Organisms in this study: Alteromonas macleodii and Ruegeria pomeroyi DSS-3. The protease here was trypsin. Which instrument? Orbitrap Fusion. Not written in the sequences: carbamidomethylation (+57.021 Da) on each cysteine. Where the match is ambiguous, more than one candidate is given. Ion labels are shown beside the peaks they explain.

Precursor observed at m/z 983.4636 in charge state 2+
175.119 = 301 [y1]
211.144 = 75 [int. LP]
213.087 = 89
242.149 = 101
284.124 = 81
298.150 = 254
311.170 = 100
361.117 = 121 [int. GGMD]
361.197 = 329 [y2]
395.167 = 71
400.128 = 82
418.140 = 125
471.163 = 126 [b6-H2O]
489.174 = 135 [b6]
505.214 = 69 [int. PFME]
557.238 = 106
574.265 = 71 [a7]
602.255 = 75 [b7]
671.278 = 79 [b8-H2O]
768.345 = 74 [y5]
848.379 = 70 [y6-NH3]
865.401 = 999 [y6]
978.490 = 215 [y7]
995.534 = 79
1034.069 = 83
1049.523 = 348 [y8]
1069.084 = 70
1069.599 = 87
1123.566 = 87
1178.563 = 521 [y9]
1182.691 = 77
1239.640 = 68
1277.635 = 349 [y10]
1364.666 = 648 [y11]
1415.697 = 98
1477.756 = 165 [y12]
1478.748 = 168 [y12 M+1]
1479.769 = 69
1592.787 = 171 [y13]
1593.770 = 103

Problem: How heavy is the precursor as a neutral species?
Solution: It comes to 1964.913 Da, via (m/z − 1.00728) × 2.

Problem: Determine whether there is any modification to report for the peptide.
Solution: None.

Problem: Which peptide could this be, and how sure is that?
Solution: AGGGMDLSVEALPFMEWR (secure)

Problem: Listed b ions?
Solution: b6 and b7.

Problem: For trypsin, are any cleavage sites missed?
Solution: Count: 0.